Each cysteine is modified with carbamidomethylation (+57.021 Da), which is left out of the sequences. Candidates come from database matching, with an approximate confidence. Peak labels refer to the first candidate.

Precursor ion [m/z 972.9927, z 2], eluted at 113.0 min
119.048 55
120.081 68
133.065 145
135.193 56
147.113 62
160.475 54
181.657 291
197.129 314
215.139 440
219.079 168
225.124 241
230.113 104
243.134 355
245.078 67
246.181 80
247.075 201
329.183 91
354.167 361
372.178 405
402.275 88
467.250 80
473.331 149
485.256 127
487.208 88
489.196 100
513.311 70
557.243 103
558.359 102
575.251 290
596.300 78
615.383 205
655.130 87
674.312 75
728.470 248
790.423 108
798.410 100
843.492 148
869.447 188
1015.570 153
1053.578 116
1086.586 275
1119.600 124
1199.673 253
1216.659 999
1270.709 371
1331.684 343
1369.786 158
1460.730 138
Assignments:
- immonium F, 120.081
- y1, 147.113
- a2, 215.139
- b2-H2O, 225.124
- b2, 243.134
- internal ED, 245.078
- y2, 246.181
- b3-H2O, 354.167
- b3, 372.178
- b4-H2O, 467.250
- b4, 485.256
- internal EDPF, 489.196
- y5, 558.359
- b5-H2O, 596.300
- y6, 615.383
- y7, 728.470
- y8, 843.492
- y10, 1119.600
- y11, 1216.659
- y12, 1331.684
- y13, 1460.730
Rank 1: EIELEDPFEDLGAQLVK
How sure: 0.99
Modified residues: none | Formula: C87H137N19O31 | Cleavages seen: 12 of 16 | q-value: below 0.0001 | From protein: Chaperonin GroEL 1 (groEL1, P9WPE9) | Position in protein: 58-74 | Organism: Mycobacterium tuberculosis
Looks chimeric with: DMVTGAVALAEFTHVIAAK (2+), giving b2 247.075, b6 575.251, y11 1199.673, y12 1270.709, y13 1369.786

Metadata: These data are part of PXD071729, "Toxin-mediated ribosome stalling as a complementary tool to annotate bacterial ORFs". This one is from Mycobacterium tuberculosis H37Rv. enzyme=trypsin. The instrument used was Orbitrap Eclipse.